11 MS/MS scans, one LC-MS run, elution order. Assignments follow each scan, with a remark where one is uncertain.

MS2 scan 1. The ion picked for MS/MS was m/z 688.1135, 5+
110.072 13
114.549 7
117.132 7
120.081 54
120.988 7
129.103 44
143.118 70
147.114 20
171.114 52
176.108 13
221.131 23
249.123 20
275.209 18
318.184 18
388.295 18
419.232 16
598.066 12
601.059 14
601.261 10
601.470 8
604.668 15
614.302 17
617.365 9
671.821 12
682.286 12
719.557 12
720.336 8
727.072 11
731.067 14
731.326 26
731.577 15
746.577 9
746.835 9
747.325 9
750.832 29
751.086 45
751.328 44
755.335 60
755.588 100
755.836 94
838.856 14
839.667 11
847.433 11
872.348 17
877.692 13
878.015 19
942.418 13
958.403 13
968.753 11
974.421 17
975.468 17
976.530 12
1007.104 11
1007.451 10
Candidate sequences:
#1 AVFTPPSGNSNSTDHTHTQDDHDKDDNDIKK, 0.90
Fragment matches:
- y1, 147.114
- y2, 275.209
- y3, 388.295
- y5, 617.365
- y10 2+, 614.302
- y11 2+, 671.821
- y26 3+, 974.421
- b2, 171.114
- b3, 318.184
- b4, 419.232
- y1-H2O, 129.103
- y12-H2O 2+, 720.336
- a2, 143.118
- H immonium, 110.072
- F immonium, 120.081

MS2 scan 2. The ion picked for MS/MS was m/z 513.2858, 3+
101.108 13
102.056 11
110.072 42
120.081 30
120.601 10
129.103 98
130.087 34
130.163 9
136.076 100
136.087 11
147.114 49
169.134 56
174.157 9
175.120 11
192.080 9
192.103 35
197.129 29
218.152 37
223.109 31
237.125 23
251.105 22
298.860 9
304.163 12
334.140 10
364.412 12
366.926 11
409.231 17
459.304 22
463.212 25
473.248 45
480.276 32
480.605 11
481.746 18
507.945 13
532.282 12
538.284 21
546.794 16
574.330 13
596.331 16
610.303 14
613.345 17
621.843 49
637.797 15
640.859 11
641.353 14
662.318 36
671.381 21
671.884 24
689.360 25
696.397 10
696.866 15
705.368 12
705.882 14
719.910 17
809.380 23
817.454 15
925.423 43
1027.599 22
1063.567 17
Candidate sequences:
#1 KEAHDRIELVEAK, 0.99
Fragment matches:
- y1, 147.114
- y2, 218.152
- y11 2+, 640.859
- y12 2+, 705.368
- b9 2+, 546.794
- b10 2+, 596.331
- y1-H2O, 129.103
- y1-NH3, 130.087
- y12-NH3 2+, 696.866
- b8-NH3 2+, 481.746
- b9-NH3 2+, 538.284
- a1, 101.108
- E immonium, 102.056
- H immonium, 110.072

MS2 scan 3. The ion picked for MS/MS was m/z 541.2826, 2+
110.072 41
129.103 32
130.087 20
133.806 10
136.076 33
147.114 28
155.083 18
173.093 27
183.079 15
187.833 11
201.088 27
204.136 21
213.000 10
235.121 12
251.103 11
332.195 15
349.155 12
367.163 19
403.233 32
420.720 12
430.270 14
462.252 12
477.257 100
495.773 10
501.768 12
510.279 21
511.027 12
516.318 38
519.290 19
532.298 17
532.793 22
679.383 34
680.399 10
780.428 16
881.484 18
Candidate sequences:
#1 EATTYIAQGK, 0.99
Fragment matches:
- y1, 147.114
- y2, 204.136
- y3, 332.195
- y4, 403.233
- y5, 516.318
- y6, 679.383
- y7, 780.428
- y8, 881.484
- b2, 201.088
- y1-H2O, 129.103
- y1-NH3, 130.087
- b2-H2O, 183.079
- a2, 173.093
- Y immonium, 136.076

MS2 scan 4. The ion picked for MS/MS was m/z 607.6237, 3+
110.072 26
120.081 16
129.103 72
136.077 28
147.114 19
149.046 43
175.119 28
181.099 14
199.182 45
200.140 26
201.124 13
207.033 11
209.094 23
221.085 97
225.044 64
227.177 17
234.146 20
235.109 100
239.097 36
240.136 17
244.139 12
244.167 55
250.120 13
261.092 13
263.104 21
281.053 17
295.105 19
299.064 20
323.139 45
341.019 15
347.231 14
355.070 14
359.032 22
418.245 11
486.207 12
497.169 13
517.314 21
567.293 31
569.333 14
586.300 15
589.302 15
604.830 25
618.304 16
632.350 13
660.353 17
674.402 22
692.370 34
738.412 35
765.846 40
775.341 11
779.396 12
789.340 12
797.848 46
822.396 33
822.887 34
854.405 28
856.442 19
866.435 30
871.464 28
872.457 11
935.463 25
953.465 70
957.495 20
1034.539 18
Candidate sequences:
#1 ILDEDHYGM[+15.9949]VDVKDR, 0.90
Fragment matches:
- y1, 175.119
- y3, 418.245
- y4, 517.314
- y5, 632.350
- y8, 935.463
- y10 2+, 618.304
- y13 2+, 797.848
- y14 2+, 854.405
- b2, 227.177
- y8-CH4SO, 871.464
- y9-CH4SO, 1034.539
- y10-CH4SO 2+, 586.300
- y13-CH4SO 2+, 765.846
- y13-NH3 2+, 789.340
- y14-CH4SO 2+, 822.396
- a2, 199.182
- H immonium, 110.072
- Y immonium, 136.077
Further peaks fit a co-eluting peptide: DFSSSPTYSPK, 2+, precursor 608.28. Ions: y1 147.114, y2 244.167, b2 263.104, y6 692.370, y7 779.396, y8 866.435, y9 953.465

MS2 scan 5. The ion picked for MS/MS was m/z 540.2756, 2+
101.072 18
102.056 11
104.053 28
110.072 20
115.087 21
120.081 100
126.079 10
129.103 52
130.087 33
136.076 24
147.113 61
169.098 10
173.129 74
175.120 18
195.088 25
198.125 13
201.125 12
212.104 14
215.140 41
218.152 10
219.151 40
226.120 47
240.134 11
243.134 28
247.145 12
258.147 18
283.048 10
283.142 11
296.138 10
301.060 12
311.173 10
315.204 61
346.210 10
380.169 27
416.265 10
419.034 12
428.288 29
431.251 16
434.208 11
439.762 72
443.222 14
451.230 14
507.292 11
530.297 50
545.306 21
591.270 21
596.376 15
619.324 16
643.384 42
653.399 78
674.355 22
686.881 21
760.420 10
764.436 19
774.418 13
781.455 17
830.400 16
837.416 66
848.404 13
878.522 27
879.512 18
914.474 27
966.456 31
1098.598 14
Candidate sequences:
#1 IEYEELQR, 0.99
Fragment matches:
- y1, 175.120
- y3, 416.265
- y4, 545.306
- y5, 674.355
- y6, 837.416
- y7, 966.456
- b2, 243.134
- a2, 215.140
- Q immonium, 101.072
- E immonium, 102.056
- Y immonium, 136.076

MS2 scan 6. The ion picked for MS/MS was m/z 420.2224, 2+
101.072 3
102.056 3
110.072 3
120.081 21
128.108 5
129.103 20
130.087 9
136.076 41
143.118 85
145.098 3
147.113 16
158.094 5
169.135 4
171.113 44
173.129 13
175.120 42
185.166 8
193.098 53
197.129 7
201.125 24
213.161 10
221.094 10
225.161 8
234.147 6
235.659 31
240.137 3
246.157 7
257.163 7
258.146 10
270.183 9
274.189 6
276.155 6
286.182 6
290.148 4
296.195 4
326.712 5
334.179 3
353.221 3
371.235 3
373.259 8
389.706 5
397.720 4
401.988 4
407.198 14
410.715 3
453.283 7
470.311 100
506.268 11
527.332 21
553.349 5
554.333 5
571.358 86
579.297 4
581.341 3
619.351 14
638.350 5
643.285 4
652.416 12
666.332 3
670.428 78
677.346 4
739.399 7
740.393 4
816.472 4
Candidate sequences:
#1 GYLVMEK, 0.99
Fragment matches:
- y1, 147.113
- y2, 276.155
- y3, 407.198
- y4, 506.268
- y5, 619.351
- b2, 221.094
- b3, 334.179
- y1-H2O, 129.103
- y1-NH3, 130.087
- y2-H2O, 258.146
- a2, 193.098
- E immonium, 102.056
- Y immonium, 136.076

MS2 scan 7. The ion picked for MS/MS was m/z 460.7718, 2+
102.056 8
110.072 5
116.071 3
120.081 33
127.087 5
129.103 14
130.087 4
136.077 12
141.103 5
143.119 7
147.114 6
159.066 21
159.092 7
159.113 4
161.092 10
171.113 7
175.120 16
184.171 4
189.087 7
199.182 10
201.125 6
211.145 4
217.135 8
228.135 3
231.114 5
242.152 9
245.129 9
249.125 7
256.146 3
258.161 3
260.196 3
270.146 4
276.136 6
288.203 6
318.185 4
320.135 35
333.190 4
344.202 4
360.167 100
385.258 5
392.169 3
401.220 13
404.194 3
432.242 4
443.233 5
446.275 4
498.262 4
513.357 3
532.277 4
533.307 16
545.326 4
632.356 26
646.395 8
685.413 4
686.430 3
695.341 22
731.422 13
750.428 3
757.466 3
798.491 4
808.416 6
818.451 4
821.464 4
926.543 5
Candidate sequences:
#1 VAMM[+15.9949]LVLK, 0.50
#2 VAM[+15.9949]MLVLK, 0.35
Too few site-determining ions to place the modification firmly.
Fragment matches under the best match:
- y1, 147.114
- y2, 260.196
- y6, 750.428
- y7, 821.464
- b2, 171.113
- y1-H2O, 129.103
- y1-NH3, 130.087
- y6-CH4SO, 686.430
- y7-CH4SO, 757.466
- a2, 143.119
Further peaks fit a co-eluting peptide: TSVSLAWR, 2+, precursor 460.26. Ions: y1 175.120, b2 189.087, y4 545.326, y5 632.356, y6 731.422, y7 818.451

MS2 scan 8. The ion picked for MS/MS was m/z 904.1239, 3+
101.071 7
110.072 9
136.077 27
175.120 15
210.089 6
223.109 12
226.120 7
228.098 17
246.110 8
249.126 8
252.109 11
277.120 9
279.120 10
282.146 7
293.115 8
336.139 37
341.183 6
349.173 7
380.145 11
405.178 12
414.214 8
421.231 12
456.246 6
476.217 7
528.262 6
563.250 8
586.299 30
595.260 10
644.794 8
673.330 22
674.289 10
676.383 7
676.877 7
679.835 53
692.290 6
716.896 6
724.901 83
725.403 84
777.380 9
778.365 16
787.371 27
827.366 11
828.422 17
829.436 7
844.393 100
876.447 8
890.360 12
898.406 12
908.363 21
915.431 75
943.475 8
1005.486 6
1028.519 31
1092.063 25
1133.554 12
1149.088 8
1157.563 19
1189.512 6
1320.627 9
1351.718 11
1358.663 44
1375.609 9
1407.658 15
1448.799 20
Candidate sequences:
#1 LYHNPSLPAQSIQDTRDDELLER, 0.60
#2 none of these, 0.40
Fragment matches:
- y1, 175.120
- y16 2+, 943.475
- y19 2+, 1092.063
- y20 2+, 1149.088
- b3, 414.214
- b4, 528.262
- y8-NH3, 1028.519
- Q immonium, 101.071
- H immonium, 110.072
- Y immonium, 136.077

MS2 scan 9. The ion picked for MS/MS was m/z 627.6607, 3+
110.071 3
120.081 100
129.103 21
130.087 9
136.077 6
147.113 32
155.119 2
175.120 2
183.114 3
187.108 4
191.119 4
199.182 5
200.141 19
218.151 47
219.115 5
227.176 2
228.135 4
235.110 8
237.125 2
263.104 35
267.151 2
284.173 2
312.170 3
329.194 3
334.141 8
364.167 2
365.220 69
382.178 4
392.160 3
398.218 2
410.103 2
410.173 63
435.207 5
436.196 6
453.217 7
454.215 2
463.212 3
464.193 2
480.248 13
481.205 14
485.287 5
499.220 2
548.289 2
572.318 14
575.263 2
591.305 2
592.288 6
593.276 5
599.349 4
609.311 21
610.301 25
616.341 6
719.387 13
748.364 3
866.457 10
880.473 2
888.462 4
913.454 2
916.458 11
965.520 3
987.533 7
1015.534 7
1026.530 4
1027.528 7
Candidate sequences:
#1 IYREEGPAVFFSGVGPR, 0.99
Fragment matches:
- y1, 175.120
- y3, 329.194
- y5, 485.287
- y6, 572.318
- y7, 719.387
- y8, 866.457
- y9, 965.520
- b6, 748.364
- b8, 916.458
- b9, 1015.534
- y3-NH3, 312.170
- a8, 888.462
- a9, 987.533
- int. FFS-H2O, 364.167
- int. FFS, 382.178
- F immonium, 120.081
- Y immonium, 136.077

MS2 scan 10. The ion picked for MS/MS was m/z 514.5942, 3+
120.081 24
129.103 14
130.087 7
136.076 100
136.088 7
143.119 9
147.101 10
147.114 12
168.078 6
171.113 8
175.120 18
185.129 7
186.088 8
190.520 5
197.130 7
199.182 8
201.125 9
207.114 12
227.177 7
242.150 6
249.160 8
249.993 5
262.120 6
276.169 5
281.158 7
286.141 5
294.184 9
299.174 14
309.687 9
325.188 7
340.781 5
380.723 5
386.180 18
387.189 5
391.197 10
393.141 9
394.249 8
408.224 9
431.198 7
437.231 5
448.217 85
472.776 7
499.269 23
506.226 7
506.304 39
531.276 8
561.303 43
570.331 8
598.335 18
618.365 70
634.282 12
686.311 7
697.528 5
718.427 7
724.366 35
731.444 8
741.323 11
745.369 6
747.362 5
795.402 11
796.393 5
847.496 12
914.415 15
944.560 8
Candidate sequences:
#1 YNDLGALAYLGSER, 0.99
Fragment matches:
- y1, 175.120
- y3, 391.197
- y4, 448.217
- y5, 561.303
- y5 2+, 281.158
- y6, 724.366
- y7, 795.402
- b3, 393.141
- b4, 506.226
- b6, 634.282
- b7, 747.362
- int. LGA, 242.150
- int. DLG, 286.141
- int. LGSE, 387.189
- Y immonium, 136.076

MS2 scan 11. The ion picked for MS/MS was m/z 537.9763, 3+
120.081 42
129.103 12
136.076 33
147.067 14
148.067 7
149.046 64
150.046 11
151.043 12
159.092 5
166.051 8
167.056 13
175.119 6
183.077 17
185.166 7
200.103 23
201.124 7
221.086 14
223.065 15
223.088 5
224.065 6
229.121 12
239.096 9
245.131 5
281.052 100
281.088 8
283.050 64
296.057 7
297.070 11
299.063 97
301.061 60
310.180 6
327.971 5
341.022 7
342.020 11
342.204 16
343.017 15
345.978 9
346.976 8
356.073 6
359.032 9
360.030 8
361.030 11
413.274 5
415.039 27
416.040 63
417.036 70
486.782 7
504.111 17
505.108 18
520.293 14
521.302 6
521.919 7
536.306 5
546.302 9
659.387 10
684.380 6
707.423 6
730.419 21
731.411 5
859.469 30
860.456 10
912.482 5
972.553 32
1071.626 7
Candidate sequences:
#1 AQLDLVIEALNERK, 0.90
Fragment matches:
- y4, 546.302
- y5, 659.387
- y6, 730.419
- y7, 859.469
- y8, 972.553
- y8 2+, 486.782
- y9, 1071.626
- y9 2+, 536.306
- b2, 200.103
- y1-H2O, 129.103
- b2-NH3, 183.077

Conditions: The sample was obtained from Saccharomyces cerevisiae. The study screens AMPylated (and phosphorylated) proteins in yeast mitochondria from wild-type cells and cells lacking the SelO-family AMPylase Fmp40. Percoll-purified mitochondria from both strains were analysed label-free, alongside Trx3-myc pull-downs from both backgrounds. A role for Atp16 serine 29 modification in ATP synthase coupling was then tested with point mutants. Sample conditions: material: mitochondria; genotype: wild type; method: Orbitrap Exploris 480, DDA positive mode. Enzyme: trypsin. For these spectra the fragmentation method was HCD.